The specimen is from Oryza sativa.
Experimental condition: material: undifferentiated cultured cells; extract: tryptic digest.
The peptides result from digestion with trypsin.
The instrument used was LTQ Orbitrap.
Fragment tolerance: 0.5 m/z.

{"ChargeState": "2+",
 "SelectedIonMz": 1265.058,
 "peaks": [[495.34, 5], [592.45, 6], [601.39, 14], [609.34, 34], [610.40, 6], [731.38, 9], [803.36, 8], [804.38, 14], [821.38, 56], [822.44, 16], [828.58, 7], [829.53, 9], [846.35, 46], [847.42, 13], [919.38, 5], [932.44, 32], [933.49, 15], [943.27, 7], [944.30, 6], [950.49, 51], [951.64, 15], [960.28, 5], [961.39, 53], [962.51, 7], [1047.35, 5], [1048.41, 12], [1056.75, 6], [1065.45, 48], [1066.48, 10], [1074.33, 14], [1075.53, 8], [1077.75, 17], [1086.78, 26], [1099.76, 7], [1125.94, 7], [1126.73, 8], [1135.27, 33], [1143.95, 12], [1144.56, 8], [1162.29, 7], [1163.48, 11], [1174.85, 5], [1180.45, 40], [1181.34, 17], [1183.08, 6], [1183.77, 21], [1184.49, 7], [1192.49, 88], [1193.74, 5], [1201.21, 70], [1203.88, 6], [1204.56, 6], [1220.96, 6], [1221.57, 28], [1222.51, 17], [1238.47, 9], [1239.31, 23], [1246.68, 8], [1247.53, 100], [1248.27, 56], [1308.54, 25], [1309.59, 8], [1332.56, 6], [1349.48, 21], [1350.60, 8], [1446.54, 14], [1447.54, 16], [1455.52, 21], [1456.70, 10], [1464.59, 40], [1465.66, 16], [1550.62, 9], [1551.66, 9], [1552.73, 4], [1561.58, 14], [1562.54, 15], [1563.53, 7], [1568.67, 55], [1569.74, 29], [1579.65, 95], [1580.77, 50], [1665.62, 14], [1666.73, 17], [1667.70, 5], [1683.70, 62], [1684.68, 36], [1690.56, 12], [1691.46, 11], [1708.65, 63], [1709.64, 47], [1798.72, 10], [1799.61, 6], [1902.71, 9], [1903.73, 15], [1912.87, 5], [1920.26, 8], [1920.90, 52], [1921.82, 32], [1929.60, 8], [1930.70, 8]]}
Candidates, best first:
1) KNDELMDDLFKDDEPDNYANK (confidence 99%)
Monoisotopic mass: 2528.1013 Da
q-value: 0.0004
Observed mass: 2528.101 Da
Order not shown by the fragments: D3-M6, P15-D16, Y18-K21
Explained peaks: y4 = 495.34, y5 = 609.34, y5 iso1 = 610.40, b6 = 731.38, y7-H2O = 803.36, y7-NH3 = 804.38, y7 = 821.38, y7 iso1 = 822.44, b7 = 846.35, b7 iso1 = 847.42, y8-H2O = 932.44, y8-H2O iso1 = 933.49, b8-H2O = 943.27, y8 = 950.49, y8 iso1 = 951.64, b8 = 961.39, b8 iso1 = 962.51, y9-H2O = 1047.35, y9-NH3 = 1048.41, y9 = 1065.45, y9 iso1 = 1066.48, b9 = 1074.33, y19 2+ = 1143.95, y10-NH3 = 1163.48, y10 = 1180.45, y10 iso1 = 1181.34, y20 2+ = 1201.21, b10-NH3 = 1204.56, b10 = 1221.57, b10 iso1 = 1222.51, y11 = 1308.54, y11 iso1 = 1309.59, b11-NH3 = 1332.56, b11 = 1349.48, b11 iso1 = 1350.60, b12-NH3 = 1447.54, y12 = 1455.52, y12 iso1 = 1456.70, b12 = 1464.59, b12 iso1 = 1465.66, b13-H2O = 1561.58, b13-H2O iso1 = 1562.54, y13 = 1568.67, y13 iso1 = 1569.74, b13 = 1579.65, b13 iso1 = 1580.77, y14-NH3 = 1666.73, y14-NH3 iso1 = 1667.70, y14 = 1683.70, y14 iso1 = 1684.68, b14 = 1708.65, b14 iso1 = 1709.64, y15 = 1798.72, y15 iso1 = 1799.61, b16-H2O = 1902.71, b16-NH3 = 1903.73, y16-NH3 = 1912.87, b16 = 1920.90, b16 iso1 = 1921.82